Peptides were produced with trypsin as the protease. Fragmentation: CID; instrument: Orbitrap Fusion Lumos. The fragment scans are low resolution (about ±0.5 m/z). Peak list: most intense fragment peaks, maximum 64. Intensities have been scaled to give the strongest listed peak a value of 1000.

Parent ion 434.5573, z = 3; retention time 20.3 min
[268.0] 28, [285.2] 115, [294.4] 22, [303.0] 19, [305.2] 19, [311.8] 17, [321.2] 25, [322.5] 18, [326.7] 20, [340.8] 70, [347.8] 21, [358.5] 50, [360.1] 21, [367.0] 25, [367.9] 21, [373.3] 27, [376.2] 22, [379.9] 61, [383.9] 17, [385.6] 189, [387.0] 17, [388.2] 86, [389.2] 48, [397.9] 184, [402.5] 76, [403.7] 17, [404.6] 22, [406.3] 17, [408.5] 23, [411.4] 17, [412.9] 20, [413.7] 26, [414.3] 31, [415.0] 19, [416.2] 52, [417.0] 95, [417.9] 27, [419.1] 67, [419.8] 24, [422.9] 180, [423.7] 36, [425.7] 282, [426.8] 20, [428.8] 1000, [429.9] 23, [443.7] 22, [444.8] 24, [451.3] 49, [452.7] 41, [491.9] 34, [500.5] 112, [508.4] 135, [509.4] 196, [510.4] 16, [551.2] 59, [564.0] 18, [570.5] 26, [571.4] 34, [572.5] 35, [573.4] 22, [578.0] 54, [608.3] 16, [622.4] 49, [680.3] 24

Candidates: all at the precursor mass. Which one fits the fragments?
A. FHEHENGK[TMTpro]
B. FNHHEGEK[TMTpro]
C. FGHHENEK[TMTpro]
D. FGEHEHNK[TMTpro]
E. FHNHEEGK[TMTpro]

Select A (FHEHENGK[TMTpro]). Matched fragment ions of the b and y series: 15 for A, 5 for B, 5 for C, 4 for D and 9 for E.

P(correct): 99%
Fragment ions:
ion	m/z
b2	285.2
y7+++	385.6
b6++	397.9
b3	414.3
p-H2O+++	428.8
y1	451.3
y6-H2O++	500.5
y2	508.4
y6++	509.4
b4	551.2
y3	622.4
b5	680.3